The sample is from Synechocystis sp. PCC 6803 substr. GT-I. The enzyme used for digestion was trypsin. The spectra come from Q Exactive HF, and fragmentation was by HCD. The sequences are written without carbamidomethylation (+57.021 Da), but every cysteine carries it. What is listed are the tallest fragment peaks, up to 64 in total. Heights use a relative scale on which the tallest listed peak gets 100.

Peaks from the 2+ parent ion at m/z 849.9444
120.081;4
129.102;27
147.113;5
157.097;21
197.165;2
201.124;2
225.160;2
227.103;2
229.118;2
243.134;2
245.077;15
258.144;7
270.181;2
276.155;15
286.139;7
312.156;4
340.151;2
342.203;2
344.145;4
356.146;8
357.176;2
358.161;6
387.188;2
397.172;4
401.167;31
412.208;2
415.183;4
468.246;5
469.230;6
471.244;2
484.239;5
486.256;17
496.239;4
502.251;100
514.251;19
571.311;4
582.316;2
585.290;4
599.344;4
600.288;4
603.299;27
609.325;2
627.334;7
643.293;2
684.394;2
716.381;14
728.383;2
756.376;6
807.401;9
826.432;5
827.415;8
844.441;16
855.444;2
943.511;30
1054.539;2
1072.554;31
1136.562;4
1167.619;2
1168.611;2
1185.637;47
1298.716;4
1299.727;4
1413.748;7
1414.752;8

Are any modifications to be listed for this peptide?
No, there is none to report.

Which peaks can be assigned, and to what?
147.113 y1 | 276.155 y2 | 502.251 y4 | 603.299 y5 | 716.381 y6 | 844.441 y7 | 943.511 y8 | 1072.554 y9 | 1185.637 y10 | 1298.716 y11 | 1413.748 y12 | 157.097 b2 | 286.139 b3 | 401.167 b4 | 514.251 b5 | 627.334 b6 | 756.376 b7 | 855.444 b8 | 387.188 y3-H2O | 484.239 y4-H2O | 585.290 y5-H2O | 826.432 y7-H2O | 827.415 y7-NH3 | 1054.539 y9-H2O | 1167.619 y10-H2O | 1168.611 y10-NH3 | 496.239 b5-H2O | 609.325 b6-H2O | 129.102 a2 | 258.144 a3 | 486.256 a5 | 599.344 a6 | 728.383 a7 | 201.124 internal VE-CO | 227.103 internal PE | 229.118 internal VE | 243.134 internal LE | 245.077 internal ED | 340.151 internal EDI-H2O | 342.203 internal DIL | 344.145 internal VED | 356.146 internal PEE | 357.176 internal EVQ | 358.161 internal EDI | 471.244 internal EDIL | 1299.727 y11 isotope | 1414.752 y12 isotope

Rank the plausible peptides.
GVEDILEVQLTPEEK
Estimated confidence: confident

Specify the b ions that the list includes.
b2, b3, b4, b5, b6, b7 and b8.

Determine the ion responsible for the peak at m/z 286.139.
m/z: 286.139 | Ion: b3 | Description: the first 3 residues (GVE), charge 1+

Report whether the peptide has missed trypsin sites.
No missed cleavages.

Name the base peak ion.
m/z: 502.251 | Ion: y4 | Description: the last 4 residues (PEEK), charge 1+